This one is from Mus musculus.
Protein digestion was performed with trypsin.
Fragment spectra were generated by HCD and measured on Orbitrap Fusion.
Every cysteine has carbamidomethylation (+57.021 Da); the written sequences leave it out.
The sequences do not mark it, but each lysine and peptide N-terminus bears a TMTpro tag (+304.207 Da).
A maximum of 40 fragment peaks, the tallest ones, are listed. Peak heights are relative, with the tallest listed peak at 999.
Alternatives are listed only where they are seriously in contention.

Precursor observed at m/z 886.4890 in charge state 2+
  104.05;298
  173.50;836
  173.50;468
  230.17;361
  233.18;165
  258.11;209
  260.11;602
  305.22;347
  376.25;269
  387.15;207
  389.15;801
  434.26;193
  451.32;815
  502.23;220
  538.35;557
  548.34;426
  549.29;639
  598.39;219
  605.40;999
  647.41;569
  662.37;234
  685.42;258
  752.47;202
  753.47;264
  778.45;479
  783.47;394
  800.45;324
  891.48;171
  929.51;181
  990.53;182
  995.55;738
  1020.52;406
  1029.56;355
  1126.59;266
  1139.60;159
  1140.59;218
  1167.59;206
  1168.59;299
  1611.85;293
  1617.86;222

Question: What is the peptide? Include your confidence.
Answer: EDITQEFPGK
Assignment confidence: very strong

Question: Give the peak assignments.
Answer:
whole tag	305.22
b(1)	434.26
y(1)	451.32
int QEFP	502.23
b(2)	549.29
y(3)	605.40
b(3)	662.37
y(4)	752.47
b(5)	891.48
b(6)	1020.52
a(7)	1139.60
a(7) 13C	1140.59
b(7)	1167.59
b(7) 13C	1168.59
Likely also present: ATAVMPDGQFK (2+), giving b(3) 548.34, y(2) 598.39, b(4) 647.41, b(5) 778.45, y(4) 783.47, b(7) 990.53, y(6) 995.55, y(7) 1126.59